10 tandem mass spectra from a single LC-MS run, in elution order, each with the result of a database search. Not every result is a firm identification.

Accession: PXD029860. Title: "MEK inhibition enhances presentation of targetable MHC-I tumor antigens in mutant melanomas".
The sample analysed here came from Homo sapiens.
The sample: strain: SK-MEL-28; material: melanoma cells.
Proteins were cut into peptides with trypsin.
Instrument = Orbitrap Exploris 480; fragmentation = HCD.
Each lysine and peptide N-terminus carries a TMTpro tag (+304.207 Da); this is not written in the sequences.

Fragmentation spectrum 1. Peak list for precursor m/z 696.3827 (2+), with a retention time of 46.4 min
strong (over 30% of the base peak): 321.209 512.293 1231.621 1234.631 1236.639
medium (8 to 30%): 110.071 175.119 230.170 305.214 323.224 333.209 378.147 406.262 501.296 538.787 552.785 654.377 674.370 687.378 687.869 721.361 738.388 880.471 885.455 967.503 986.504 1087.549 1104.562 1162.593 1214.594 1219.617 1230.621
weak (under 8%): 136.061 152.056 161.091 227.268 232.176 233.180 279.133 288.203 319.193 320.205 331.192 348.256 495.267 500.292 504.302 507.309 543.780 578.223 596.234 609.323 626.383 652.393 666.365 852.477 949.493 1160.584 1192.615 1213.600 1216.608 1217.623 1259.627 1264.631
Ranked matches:
#1 TTFPESHLR [99%]
Modified residues: only the fixed ones; Elemental formula: C56[13C]7H99N15[15N]2O18; Intensity explained: 36%; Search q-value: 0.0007; Peptide ends: one end was not made by the enzyme
Peak labels:
110.071	immonium H
175.119	y1
288.203	y2
305.214	cleaved tag
406.262	b1
495.267	y4-NH3
507.309	b2
512.293	y4
543.780	b7-H2O^2
552.785	b7^2
609.323	b8^2
626.383	a3
654.377	b3
687.378	precursor-H2O^2
687.869	precursor-NH3^2
721.361	y6-NH3
738.388	y6
852.477	a5
880.471	b5
885.455	y7
949.493	b6-H2O
967.503	b6
986.504	y8
1104.562	b7

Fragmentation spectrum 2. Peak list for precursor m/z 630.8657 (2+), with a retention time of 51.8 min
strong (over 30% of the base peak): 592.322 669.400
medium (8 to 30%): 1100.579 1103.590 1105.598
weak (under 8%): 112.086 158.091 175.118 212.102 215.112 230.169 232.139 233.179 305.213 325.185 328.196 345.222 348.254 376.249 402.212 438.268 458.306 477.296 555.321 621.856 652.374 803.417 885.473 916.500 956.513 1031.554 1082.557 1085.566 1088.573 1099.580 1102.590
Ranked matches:
#1 ATDPNILGR [99%]
Modified residues: only the fixed ones; Elemental formula: C48[13C]7H94N14[15N]2O17; Intensity explained: 74%; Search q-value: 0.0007; Peptide ends: one end was not made by the enzyme
Peak labels:
112.086	immonium R-NH3
158.091	y1-NH3
175.118	y1
212.102	int. PN
215.112	y2-NH3
232.139	y2
305.213	cleaved tag
325.185	int. PNI
328.196	y3-NH3
345.222	y3
348.254	a1
376.249	b1
438.268	int. PNIL
458.306	y4
477.296	b2
555.321	y5-NH3
592.322	b3
621.856	precursor-H2O^2
652.374	y6-NH3
669.400	y6
803.417	b5
885.473	y8
916.500	b6

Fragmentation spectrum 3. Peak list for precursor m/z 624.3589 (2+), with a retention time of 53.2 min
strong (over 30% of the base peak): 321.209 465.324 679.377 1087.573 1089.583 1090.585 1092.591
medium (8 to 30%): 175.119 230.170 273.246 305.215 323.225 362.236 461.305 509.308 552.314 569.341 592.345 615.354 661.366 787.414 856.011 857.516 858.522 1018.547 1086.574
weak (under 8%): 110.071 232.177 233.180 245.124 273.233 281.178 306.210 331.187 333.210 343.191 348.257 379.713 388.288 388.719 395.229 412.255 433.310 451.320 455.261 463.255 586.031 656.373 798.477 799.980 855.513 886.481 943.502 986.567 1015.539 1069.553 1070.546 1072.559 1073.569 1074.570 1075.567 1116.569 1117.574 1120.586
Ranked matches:
#1 GVMSPPLSR [99%]
Modified residues: only the fixed ones; Elemental formula: C48[13C]7H95N13[15N]2O15S; Intensity explained: 25%; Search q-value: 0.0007; Peptide ends: one end was not made by the enzyme
Peak labels:
175.119	y1
245.124	y2-NH3
305.215	cleaved tag
362.236	b1
395.229	int. SPPL
433.310	a2
455.261	y4-NH3
461.305	b2
552.314	y5-NH3
569.341	y5
592.345	b3
615.354	precursor-H2O^2
656.373	y6
661.366	b4-H2O
679.377	b4
787.414	y7
886.481	y8
986.567	b7

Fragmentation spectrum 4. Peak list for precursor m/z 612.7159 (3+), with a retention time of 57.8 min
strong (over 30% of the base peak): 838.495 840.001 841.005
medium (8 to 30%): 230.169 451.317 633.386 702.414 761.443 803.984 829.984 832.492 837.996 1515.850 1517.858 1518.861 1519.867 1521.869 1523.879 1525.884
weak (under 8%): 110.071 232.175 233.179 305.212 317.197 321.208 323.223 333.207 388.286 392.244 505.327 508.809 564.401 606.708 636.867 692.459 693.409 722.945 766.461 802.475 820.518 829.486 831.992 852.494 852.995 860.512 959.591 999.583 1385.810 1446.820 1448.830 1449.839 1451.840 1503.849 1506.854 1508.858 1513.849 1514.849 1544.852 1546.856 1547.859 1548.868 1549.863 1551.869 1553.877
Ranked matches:
#1 SLQQVRQQLK [90%]
Modified residues: only the fixed ones; Elemental formula: C68[13C]14H144N20[15N]4O22; Intensity explained: 16%; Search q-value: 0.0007; Peptide ends: one end was not made by the enzyme
Peak labels:
305.212	cleaved tag
392.244	b1
451.317	y1
505.327	b2
508.809	b6^2
564.401	y2
606.708	precursor-H2O^3
633.386	b3
636.867	b8^2
692.459	y3
693.409	b9^2
722.945	y9^2
761.443	b4
820.518	y4
860.512	b5
959.591	y5-NH3
999.583	b6-NH3
1385.810	b9

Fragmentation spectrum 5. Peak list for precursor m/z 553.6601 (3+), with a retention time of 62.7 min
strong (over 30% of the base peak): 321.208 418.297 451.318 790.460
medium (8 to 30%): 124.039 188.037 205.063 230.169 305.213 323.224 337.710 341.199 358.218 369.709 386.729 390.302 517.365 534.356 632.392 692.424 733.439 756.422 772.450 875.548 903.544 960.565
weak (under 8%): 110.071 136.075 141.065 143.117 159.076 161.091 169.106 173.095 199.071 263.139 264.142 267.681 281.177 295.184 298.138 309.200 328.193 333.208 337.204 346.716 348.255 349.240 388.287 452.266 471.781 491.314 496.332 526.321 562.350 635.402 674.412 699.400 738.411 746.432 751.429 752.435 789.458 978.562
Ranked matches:
#1 LVDTGIGM(+15.99)TK [70%]
#2 IVDTGIGM(+15.99)TK [25%]
Peak labels (best match):
141.065	int. TG-H2O
159.076	int. TG
205.063	int. GM(+15.99)
267.681	y2-H2O^2
305.213	cleaved tag
341.199	y3-H2O^2
369.709	y4-H2O^2
390.302	a1
418.297	b1
451.318	y1
517.365	b2
534.356	y2-H2O
632.392	b3
635.402	y3-CH4SO
692.424	y4-CH4SO
699.400	y3
733.439	b4
738.411	y4-H2O
756.422	y4
772.450	b5-H2O
790.460	b5
875.548	a6
903.544	b6
960.565	b7

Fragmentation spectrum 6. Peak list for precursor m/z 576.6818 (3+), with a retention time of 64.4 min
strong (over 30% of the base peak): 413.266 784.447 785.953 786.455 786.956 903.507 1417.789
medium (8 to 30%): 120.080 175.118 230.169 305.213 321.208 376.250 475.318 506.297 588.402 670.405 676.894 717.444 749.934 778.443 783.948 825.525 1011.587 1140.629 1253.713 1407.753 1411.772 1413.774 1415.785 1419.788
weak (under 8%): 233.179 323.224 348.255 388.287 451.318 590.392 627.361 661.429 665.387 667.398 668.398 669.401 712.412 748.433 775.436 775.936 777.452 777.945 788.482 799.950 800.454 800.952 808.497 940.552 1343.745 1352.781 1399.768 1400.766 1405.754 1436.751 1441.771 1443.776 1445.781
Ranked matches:
#1 AVLEADFAKR [99%]
Modified residues: only the fixed ones; Elemental formula: C66[13C]14H132N16[15N]4O21; Intensity explained: 37%; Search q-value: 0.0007; Peptide ends: one end was not made by the enzyme
Peak labels:
120.080	immonium F
175.118	y1
305.213	cleaved tag
348.255	a1
376.250	b1
413.266	y4^2
475.318	b2
506.297	y6^2
588.402	b3
590.392	y2-NH3
627.361	y8^2
661.429	y3-NH3
676.894	y9^2
717.444	b4
788.482	b5
808.497	y4-NH3
825.525	y4
903.507	b6
940.552	y5
1011.587	y6
1140.629	y7
1253.713	y8
1352.781	y9

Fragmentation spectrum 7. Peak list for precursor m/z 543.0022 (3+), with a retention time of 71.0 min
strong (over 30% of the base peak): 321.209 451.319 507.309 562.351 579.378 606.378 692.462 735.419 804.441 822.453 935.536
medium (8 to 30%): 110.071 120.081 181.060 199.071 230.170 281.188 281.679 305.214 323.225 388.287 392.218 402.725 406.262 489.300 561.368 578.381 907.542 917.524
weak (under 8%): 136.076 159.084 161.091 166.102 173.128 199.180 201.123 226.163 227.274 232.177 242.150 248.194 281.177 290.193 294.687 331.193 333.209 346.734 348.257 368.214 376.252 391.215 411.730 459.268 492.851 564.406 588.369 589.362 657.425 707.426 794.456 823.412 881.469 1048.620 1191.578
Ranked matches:
#1 TTVESLIQK [99%]
Modified residues: only the fixed ones; Elemental formula: C60[13C]14H129N13[15N]4O22; Intensity explained: 72%; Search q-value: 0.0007; Peptide ends: one end was not made by the enzyme
Peak labels:
173.128	int. TV-CO
201.123	int. TV
226.163	y1^2
242.150	int. IQ
281.679	y2-NH3^2
290.193	y2^2
305.214	cleaved tag
346.734	y3^2
406.262	b1
451.319	y1
489.300	b2-H2O
507.309	b2
561.368	y2-H2O
562.351	y2-NH3
578.381	a3
579.378	y2
588.369	b3-H2O
606.378	b3
692.462	y3
707.426	a4
735.419	b4
794.456	a5
804.441	b5-H2O
822.453	b5
907.542	a6
917.524	b6-H2O
935.536	b6
1048.620	b7

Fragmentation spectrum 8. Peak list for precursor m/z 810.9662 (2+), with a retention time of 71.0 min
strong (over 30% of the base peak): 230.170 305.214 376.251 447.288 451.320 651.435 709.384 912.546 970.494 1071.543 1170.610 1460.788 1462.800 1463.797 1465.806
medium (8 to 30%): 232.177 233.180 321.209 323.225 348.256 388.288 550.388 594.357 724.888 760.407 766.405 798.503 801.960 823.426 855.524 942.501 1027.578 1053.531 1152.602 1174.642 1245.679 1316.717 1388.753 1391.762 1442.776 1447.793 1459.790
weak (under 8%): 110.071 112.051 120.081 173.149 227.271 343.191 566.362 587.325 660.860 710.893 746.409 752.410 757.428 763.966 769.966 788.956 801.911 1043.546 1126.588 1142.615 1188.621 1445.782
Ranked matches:
#1 AAFDGGFTVK [99%]
Modified residues: only the fixed ones; Elemental formula: C63[13C]14H119N13[15N]4O20; Intensity explained: 58%; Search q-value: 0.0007; Peptide ends: one end was not made by the enzyme
Peak labels:
120.081	immonium F
305.214	cleaved tag
348.256	a1
376.251	b1
447.288	b2
451.320	y1
550.388	y2
566.362	a3
594.357	b3
651.435	y3
709.384	b4
766.405	b5
798.503	y4
801.960	precursor-H2O^2
823.426	b6
855.524	y5
912.546	y6
942.501	a7
970.494	b7
1027.578	y7
1043.546	a8
1053.531	b8-H2O
1071.543	b8
1142.615	a9
1152.602	b9-H2O
1170.610	b9
1174.642	y8
1245.679	y9

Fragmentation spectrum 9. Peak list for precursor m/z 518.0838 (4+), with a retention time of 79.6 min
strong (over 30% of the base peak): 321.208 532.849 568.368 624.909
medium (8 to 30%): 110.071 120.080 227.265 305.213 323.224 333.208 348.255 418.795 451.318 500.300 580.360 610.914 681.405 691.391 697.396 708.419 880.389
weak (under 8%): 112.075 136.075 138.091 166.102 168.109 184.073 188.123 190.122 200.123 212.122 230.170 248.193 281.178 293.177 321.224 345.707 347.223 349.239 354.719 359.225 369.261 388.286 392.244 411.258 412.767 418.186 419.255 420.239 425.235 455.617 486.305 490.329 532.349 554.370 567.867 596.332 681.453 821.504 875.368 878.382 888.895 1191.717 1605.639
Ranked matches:
#1 KVLDAIIQEK [99%]
Modified residues: only the fixed ones; Elemental formula: C76[13C]21H168N16[15N]6O25; Intensity explained: 43%; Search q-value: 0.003; Peptide ends: one end was not made by the enzyme
Peak labels:
305.213	cleaved tag
345.707	y3-H2O^2
369.261	b1^2
411.258	y4^2
418.795	b2^2
451.318	y1
532.849	b4^2
568.368	b5^2
580.360	y2
624.909	b6^2
681.453	b7^2
691.391	y3-NH3
708.419	y3
821.504	y4

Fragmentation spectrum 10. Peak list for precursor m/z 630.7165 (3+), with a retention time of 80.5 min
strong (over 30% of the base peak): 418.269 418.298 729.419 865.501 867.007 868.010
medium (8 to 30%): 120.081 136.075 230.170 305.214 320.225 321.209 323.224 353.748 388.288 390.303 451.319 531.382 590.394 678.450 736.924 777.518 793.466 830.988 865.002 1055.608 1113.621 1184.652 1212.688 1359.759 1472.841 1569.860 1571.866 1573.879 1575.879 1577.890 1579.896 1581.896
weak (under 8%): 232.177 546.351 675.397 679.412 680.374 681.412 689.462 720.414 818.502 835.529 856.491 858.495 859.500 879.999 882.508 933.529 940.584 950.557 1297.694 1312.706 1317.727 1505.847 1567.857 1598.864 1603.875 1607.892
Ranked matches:
#1 LIFVYDEVRK [99%]
Modified residues: only the fixed ones; Elemental formula: C77[13C]14H146N16[15N]4O22; Intensity explained: 40%; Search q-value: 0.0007; Peptide ends: one end was not made by the enzyme
Peak labels:
120.081	immonium F
136.075	immonium Y
305.214	cleaved tag
353.748	y3^2
390.303	a1
418.269	y4^2
418.298	b1
451.319	y1
531.382	b2
590.394	y2-NH3
678.450	b3
689.462	y3-NH3
720.414	b9^2
736.924	y9^2
777.518	b4
818.502	y4-NH3
835.529	y4
933.529	y5-NH3
940.584	b5
950.557	y5
1055.608	b6
1113.621	y6
1184.652	b7
1212.688	y7
1359.759	y8
1472.841	y9